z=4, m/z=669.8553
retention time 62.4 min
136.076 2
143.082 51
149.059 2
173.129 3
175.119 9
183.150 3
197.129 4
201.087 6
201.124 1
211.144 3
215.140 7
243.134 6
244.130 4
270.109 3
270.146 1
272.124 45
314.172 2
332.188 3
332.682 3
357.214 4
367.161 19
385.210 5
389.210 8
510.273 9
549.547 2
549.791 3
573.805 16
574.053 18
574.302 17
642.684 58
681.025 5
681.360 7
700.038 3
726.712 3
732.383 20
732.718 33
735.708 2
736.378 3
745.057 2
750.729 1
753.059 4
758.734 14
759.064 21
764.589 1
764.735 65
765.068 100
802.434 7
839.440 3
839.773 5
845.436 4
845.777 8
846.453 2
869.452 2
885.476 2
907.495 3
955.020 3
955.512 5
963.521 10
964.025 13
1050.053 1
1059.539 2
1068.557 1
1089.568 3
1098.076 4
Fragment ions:
y19+++ M+1 765.068
y19+++ 764.735
y15+++ 642.684
b2+ 143.082
b3+ 272.124
y18+++ M+1 732.718
y18+++ 732.383
PPGN[Deamidated] internal 367.161
y15++ M+1 964.025
y15++ 963.521
y1+ 175.119
y8++ 510.273
y6++ 389.210
y20+++ 802.434
EL-CO internal 215.140
y16+++ M+1 681.360
AE internal 201.087
EL internal 243.134
b4+ 385.210
y16+++ 681.025
a3+ 244.130
y18++ 1098.076
a4+ 357.214
y5++ 332.188
PGN[Deamidated] internal 270.109
LP internal 211.144
LP-CO internal 183.150
y17+++ 700.038
y18-NH3++ 1089.568
AEL internal 314.172
imm(Y) 136.076
Proposed peptide: AAELPPGN[Deamidated]YRLVVFELENFQGRR
Assignment confidence: very likely, 90%
PTMs: deamidation on N8 | Molecular formula: C121H186N34O35 | Calculated mass: 2675.3820 Da | Share of listed intensity explained: 76% | Backbone bonds with an ion: 11 of 22 | Taxon: Homo sapiens | Observed mass: 2675.392 Da | Order not fixed by the main ion series: Y9-E15, L16-E17, F19-R22

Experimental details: The origin of the sample is Homo sapiens. Protease for the digest: trypsin. How were the spectra acquired? On Q Exactive, using HCD.